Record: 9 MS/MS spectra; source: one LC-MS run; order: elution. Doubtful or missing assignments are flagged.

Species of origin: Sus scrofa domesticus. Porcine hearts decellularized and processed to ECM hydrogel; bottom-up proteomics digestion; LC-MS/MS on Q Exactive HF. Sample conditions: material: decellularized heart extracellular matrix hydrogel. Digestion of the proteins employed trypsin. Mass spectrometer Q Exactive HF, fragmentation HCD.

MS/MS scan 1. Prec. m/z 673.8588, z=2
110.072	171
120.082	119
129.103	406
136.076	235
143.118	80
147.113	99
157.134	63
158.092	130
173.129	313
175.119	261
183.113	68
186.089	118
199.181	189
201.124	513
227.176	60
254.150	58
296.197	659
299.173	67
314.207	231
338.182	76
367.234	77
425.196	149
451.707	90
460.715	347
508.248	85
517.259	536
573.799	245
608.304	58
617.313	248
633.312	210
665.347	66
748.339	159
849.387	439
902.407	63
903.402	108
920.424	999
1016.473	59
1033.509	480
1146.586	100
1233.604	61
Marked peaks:
y1 +R: 175.119
y2 +Y: 338.182
y4 +H[Carbamidomethyl]T: 633.312
y5 +D: 748.339
y6 +T: 849.387
y6++: 425.196
y7 +A: 920.424
y7++: 460.715
y8 +I: 1033.509
y8++: 517.259
y9 +I: 1146.586
y9++: 573.799
y10++ +S: 617.313
b2 +LS: 201.124
b3 +I: 314.207
y1-NH3: 158.092
y7-H2O: 902.407
y7-NH3: 903.402
y7-H2O++: 451.707
y8-NH3: 1016.473
y8-H2O++: 508.248
y10-H2O++: 608.304
b2-H2O: 183.113
b3-H2O: 296.197
a2: 173.129
p-NH3++: 665.347
internal II-CO: 199.181
internal II: 227.176
imm. H: 110.072
imm. Y: 136.076
ID: LSIIATDH[Carbamidomethyl]TYR, 75%

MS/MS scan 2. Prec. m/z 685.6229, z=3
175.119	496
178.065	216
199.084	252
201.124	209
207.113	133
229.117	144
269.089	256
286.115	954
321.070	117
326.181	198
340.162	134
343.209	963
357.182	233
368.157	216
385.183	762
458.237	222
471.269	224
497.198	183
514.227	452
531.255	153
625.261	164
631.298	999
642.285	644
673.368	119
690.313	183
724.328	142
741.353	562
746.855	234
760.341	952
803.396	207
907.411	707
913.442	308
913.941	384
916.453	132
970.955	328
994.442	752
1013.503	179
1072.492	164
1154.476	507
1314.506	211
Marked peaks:
y1 +R: 175.119
y3 +PA: 343.209
y4 +Q: 471.269
y5 +C[Carbamidomethyl]: 631.298
y6 +E: 760.341
y7 +F: 907.411
y8 +S: 994.442
y9 +C[Carbamidomethyl]: 1154.476
y10 +C[Carbamidomethyl]: 1314.506
b2 +[Carbamidomethyl]-NN: 286.115
b3 +V: 385.183
b4 +E: 514.227
b5 +Q: 642.285
b6 +V: 741.353
y3-NH3: 326.181
b2-NH3: 269.089
b3-NH3: 368.157
b4-NH3: 497.198
b5-NH3: 625.261
b6-NH3: 724.328
internal VE-CO: 201.124
internal VE: 229.117
internal C[Carbamidomethyl]C[Carbamidomethyl]: 321.070
ID: [Carbamidomethyl]-NNVEQVC[Carbamidomethyl]C[Carbamidomethyl]SFEC[Carbamidomethyl]QPAR, 60%

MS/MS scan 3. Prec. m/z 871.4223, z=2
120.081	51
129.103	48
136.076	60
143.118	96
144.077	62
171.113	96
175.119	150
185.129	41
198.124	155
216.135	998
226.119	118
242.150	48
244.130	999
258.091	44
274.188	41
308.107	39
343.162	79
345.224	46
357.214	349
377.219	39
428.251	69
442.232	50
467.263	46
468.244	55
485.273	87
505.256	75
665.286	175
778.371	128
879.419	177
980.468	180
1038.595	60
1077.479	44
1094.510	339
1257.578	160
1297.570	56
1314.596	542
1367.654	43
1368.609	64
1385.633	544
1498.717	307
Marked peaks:
y1 +R: 175.119
y2 +V: 274.188
y3 +A: 345.224
y4 +C[Carbamidomethyl]: 505.256
y5 +C[Carbamidomethyl]: 665.286
y6 +L: 778.371
y7 +T: 879.419
y8 +T: 980.468
y9 +N: 1094.510
y10 +Y: 1257.578
y11 +G: 1314.596
y12 +A: 1385.633
y13 +I: 1498.717
b2 +[Carbamidomethyl]-SV: 244.130
b3 +I: 357.214
b4 +A: 428.251
b5 +G: 485.273
y9-NH3: 1077.479
y11-NH3: 1297.570
y12-NH3: 1368.609
b2-H2O: 226.119
b5-H2O: 467.263
a2: 216.135
internal AV-CO: 143.118
internal AV: 171.113
internal IA: 185.129
internal IAG: 242.150
imm. Y: 136.076
ID: [Carbamidomethyl]-SVIAGYNTTLC[Carbamidomethyl]C[Carbamidomethyl]AVR, 65%

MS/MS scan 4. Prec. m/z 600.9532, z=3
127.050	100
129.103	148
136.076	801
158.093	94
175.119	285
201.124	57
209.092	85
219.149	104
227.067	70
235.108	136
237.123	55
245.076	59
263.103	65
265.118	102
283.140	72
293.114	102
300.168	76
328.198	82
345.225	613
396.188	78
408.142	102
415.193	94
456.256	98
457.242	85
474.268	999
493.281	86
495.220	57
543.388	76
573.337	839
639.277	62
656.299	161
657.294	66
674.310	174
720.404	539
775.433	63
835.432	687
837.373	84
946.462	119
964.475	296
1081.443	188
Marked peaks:
y1 +R: 175.119
y3 +GL: 345.225
y4 +E: 474.268
y5 +V: 573.337
y6 +F: 720.404
y7 +D: 835.432
y8 +E: 964.475
b2 +[Carbamidomethyl]-NK: 300.168
b3 +D: 415.193
b6 +TGT: 674.310
b7 +Y: 837.373
b9 +ED: 1081.443
y1-NH3: 158.093
y3-NH3: 328.198
y4-H2O: 456.256
y4-NH3: 457.242
y8-H2O: 946.462
b2-NH3: 283.140
b6-H2O: 656.299
internal ED-H2O: 227.067
internal DF-CO: 235.108
internal TY-CO: 237.123
internal ED: 245.076
internal DF: 263.103
internal TY: 265.118
internal YE: 293.114
internal YED: 408.142
imm. Y: 136.076
ID: [Carbamidomethyl]-NKDTGTYEDFVEGLR, 70%

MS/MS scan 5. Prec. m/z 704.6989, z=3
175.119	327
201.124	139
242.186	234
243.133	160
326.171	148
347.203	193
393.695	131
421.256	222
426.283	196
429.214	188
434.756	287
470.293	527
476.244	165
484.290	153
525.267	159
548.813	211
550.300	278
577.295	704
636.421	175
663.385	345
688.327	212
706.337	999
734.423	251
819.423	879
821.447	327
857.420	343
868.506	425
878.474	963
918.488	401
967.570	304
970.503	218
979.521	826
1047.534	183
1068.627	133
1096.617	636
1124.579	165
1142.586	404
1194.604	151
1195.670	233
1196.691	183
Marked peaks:
y1 +R: 175.119
y3 +FV: 421.256
y4 +E: 550.300
y5 +L: 663.385
y6 +A: 734.423
y7 +S: 821.447
y8 +G: 878.474
y9 +T: 979.521
y10 +Y: 1142.586
b7++: 393.695
b8 +A: 857.420
b8++: 429.214
b9 +L: 970.503
y10-H2O: 1124.579
internal PLD: 326.171
internal PLDGAA: 525.267
ID: [Carbamidomethyl]-M[Oxidation]KPLDGAALYTGSALEFVR, 40%; [Carbamidomethyl]-MKP[Oxidation]LDGAALYTGSALEFVR, 15%; M[Oxidation]K[Carbamidomethyl]PLDGAALYTGSALEFVR, 5%
The doubt is over which residue is modified.

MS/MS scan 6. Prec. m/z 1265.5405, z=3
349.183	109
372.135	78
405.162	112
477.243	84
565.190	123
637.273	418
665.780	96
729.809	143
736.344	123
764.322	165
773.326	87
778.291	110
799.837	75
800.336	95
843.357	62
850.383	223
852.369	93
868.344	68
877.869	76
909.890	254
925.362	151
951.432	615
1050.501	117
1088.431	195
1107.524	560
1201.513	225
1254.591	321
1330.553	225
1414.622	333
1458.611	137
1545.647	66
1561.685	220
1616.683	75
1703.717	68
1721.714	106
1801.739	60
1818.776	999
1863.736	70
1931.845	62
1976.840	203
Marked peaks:
y3 +SSR: 349.183
y4 +Q: 477.243
y5 +C[Carbamidomethyl]: 637.273
y6 +V: 736.344
y7 +N: 850.383
y8 +T: 951.432
y9 +V: 1050.501
y10 +G: 1107.524
y11 +F: 1254.591
y12 +C[Carbamidomethyl]: 1414.622
y13 +F: 1561.685
y14 +C[Carbamidomethyl]: 1721.714
y15 +P: 1818.776
y15++: 909.890
y16 +L: 1931.845
b3 +[Carbamidomethyl]-GPC[Carbamidomethyl]: 372.135
b7: 778.291
b8 +F: 925.362
b9 +Y: 1088.431
b10 +L: 1201.513
b11 +E: 1330.553
b11++: 665.780
b12 +Q: 1458.611
b12++: 729.809
b13 +S: 1545.647
b13++: 773.326
b14 +A: 1616.683
b15 +S: 1703.717
b15++: 852.369
b16 +C[Carbamidomethyl]: 1863.736
b17 +L: 1976.840
y15-NH3: 1801.739
b13-H2O++: 764.322
b14-H2O++: 799.837
b14-NH3++: 800.336
b15-H2O++: 843.357
internal PC[Carbamidomethyl]F: 405.162
internal PC[Carbamidomethyl]FC[Carbamidomethyl]: 565.190
ID: [Carbamidomethyl]-GPC[Carbamidomethyl]PDGHFYLEQSASC[Carbamidomethyl]LPC[Carbamidomethyl]FC[Carbamidomethyl]FGVTNVC[Carbamidomethyl]QSSR, 65%

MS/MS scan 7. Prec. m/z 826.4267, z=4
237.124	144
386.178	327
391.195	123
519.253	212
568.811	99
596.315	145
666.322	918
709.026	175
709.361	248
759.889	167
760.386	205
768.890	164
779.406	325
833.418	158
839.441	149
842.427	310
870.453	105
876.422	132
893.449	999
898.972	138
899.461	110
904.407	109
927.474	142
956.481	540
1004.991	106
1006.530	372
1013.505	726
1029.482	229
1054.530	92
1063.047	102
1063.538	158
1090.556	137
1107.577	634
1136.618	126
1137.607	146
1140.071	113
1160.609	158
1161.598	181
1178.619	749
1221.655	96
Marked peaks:
y3 +TDR: 391.195
y4 +Q: 519.253
y5 +F: 666.322
y6 +I: 779.406
y7 +N: 893.449
y8 +L: 1006.530
y9 +T: 1107.577
y10 +A: 1178.619
y16++: 927.474
b3 +[Carbamidomethyl]-DGR: 386.178
b5 +PL: 596.315
b7 +KD: 839.441
b14++: 768.890
b15++ +F: 842.427
b16++ +L: 898.972
b17++ +D: 956.481
b18++ +N: 1013.505
b19++ +V: 1063.047
b19+++: 709.026
y7-NH3: 876.422
y9-NH3: 1090.556
y10-H2O: 1160.609
y10-NH3: 1161.598
b14-H2O++: 759.889
b14-NH3++: 760.386
b15-H2O++: 833.418
b18-NH3++: 1004.991
b19-NH3++: 1054.530
b21-H2O++: 1140.071
b19+++ isotope: 709.361
ID: [Carbamidomethyl]-DGRPLKDGPNIQTSFLDNVATLNIFQTDR, 60%

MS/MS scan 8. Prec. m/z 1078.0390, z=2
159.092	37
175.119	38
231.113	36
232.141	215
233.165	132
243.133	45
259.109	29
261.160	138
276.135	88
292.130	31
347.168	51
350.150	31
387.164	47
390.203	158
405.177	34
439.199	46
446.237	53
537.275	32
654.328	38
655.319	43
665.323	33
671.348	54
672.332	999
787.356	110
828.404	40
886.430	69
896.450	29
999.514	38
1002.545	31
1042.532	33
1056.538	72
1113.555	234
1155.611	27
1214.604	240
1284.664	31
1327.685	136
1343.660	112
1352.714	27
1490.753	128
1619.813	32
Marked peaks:
y1 +R: 175.119
y2 +G: 232.141
y3 +N[Deamidated]: 347.168
y4 +V: 446.237
y6 +PE: 672.332
y7 +D: 787.356
y8 +V: 886.430
y9 +L: 999.514
y10 +G: 1056.538
y11 +G: 1113.555
y12 +T: 1214.604
y13 +L: 1327.685
y14 +Y: 1490.753
b2 +FL: 261.160
b3 +E: 390.203
b4 +F: 537.275
b8: 1042.532
y6-H2O: 654.328
a2: 233.165
internal LE: 243.133
internal FQ: 276.135
internal QY: 292.130
internal EFQ: 405.177
internal FQY: 439.199
ID: FLEFQYLTGGLVDPEVN[Deamidated]GR, 99%
Calculated mass: 2154.0633 Da | Mass error: +0.1 ppm | Intensity explained: 83%

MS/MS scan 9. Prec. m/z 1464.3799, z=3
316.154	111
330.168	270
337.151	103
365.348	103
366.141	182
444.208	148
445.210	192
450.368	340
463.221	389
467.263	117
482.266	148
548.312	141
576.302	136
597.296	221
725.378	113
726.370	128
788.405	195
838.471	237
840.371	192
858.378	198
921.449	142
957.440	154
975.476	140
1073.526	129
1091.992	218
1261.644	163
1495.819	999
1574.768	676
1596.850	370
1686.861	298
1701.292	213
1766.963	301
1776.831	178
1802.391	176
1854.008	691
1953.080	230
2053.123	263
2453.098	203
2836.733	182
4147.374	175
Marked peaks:
y4: 482.266
y5 +D: 597.296
y6 +K: 725.378
y7 +L: 838.471
y10 +EFF: 1261.644
y13 +PTD: 1574.768
y15 +SD: 1776.831
b4: 463.221
b5 +I: 576.302
b4-H2O: 445.210
internal SEI: 330.168
internal DSIQ: 444.208
ID: FVSEIVDTVYEGGDSIQVGLVQYNSDPTDEFFLKDFSTK with an M+2 precursor, 50%; FVSEIVDTVYEGGDSIQVGLVQYN[Deamidated]SDPTDEFFLKDFSTK with an M+1 precursor, 5%
A deamidated peptide is hard to tell from a heavier isotope of the unmodified one.